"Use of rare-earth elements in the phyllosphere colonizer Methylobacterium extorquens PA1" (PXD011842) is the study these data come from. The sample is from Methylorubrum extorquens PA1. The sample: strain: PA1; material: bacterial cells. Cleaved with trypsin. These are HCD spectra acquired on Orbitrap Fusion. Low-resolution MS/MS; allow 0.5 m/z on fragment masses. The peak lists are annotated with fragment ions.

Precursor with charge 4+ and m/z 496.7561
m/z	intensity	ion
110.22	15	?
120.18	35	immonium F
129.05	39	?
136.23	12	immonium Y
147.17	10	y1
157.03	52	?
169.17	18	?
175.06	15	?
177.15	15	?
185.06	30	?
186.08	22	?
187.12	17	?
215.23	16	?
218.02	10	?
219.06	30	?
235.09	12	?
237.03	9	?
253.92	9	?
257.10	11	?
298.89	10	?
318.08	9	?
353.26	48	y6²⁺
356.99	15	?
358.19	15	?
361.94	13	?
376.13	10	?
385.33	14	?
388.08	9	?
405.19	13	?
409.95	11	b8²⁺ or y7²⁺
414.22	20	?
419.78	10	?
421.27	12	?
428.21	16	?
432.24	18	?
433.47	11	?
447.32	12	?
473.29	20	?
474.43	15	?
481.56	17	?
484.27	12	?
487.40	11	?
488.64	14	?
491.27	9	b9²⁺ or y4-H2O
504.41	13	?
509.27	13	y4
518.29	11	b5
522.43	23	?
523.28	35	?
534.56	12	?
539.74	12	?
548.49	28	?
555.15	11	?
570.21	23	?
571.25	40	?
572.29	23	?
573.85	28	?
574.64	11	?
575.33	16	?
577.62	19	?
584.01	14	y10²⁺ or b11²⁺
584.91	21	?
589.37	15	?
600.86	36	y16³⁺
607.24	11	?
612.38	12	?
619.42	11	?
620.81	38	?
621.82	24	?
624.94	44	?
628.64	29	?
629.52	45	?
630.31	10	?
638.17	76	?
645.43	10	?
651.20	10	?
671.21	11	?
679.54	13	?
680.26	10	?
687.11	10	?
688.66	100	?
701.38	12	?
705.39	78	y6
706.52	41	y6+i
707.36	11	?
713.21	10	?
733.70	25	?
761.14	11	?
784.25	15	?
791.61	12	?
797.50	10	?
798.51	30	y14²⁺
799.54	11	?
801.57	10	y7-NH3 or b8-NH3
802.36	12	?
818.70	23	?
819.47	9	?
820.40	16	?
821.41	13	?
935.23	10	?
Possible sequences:
1) LAGFEKDGYGKLPVC[Carbamidomethyl]MAK: 0.99
Modifications: carbamidomethylation on C15
Elemental formula: C89H142N22O25S2
Precursor mass error: -0.2 ppm
Explained intensity: 18%
Backbone bonds with an ion: 6 of 17
Protein: Formate--tetrahydrofolate ligase (fhs, A9VZT0)
Order taken from the database: L1-A2, G3-F4, K6-L12, P13-V14, C15-A17